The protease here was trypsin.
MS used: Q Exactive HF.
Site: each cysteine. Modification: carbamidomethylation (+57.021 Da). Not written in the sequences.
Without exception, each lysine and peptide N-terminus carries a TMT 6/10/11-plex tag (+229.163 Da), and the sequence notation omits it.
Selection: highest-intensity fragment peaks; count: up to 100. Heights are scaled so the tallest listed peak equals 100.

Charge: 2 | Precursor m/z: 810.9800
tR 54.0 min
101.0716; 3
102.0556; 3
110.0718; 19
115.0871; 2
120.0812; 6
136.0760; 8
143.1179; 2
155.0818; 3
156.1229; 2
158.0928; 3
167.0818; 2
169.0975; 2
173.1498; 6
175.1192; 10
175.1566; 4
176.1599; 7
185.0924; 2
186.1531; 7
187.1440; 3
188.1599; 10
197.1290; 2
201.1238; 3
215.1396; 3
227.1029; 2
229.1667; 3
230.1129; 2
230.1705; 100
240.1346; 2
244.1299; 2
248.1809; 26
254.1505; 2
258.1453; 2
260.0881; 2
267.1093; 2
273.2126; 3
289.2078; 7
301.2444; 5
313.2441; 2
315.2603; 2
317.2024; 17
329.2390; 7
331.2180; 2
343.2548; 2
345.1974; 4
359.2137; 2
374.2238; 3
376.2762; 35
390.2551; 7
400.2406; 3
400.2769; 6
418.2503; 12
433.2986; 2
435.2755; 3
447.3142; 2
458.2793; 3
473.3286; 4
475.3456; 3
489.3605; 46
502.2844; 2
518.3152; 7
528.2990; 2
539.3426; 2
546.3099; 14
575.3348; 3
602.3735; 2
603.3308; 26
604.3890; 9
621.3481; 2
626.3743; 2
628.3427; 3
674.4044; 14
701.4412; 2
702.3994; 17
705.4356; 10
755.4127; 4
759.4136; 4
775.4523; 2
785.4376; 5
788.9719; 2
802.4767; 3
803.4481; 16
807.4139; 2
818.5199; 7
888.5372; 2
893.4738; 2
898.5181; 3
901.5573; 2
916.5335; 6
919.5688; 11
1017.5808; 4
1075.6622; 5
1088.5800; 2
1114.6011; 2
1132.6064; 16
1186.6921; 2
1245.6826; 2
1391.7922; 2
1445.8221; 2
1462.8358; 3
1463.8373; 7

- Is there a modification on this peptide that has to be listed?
  No.

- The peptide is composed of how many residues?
  Its length is 11 residues.

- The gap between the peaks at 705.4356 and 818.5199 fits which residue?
  A residue mass of 113.0841, that of leucine or isoleucine (L/I), matches the observed gap of 113.0843.

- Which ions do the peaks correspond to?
  - Imm-Q, 101.0716
- int TL-28, 187.1440
- int TL-18, 197.1290
- int VT, 201.1238
- int TL, 215.1396
- int TQ, 230.1129
- intact tag, 230.1705
- int GVT-18, 240.1346
- int GVT, 258.1453
- a1, 289.2078
- b1, 317.2024
- y1, 376.2762
- a2, 390.2551
- b2-18, 400.2406
- b2, 418.2503
- y2, 489.3605
- a3, 518.3152
- b3-18, 528.2990
- b3, 546.3099
- a4, 575.3348
- b4, 603.3308
- y3, 604.3890
- a5, 674.4044
- b5, 702.3994
- y4, 705.4356
- a6, 775.4523
- b6-18, 785.4376
- precursor-17^2, 802.4767
- b6, 803.4481
- y5, 818.5199
- a7, 888.5372
- b7-18, 898.5181
- y6-18, 901.5573
- b7, 916.5335
- y6, 919.5688
- b8, 1017.5808
- y8, 1075.6622
- b9-18, 1114.6011
- b9, 1132.6064
- y9-17, 1186.6921
- b10, 1245.6826

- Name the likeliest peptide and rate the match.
  STQGVTLTDLK [highly likely]

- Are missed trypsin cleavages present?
  Zero.

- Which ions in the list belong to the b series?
  b1, b2, b3, b4, b5, b6, b7, b8, b9 and b10.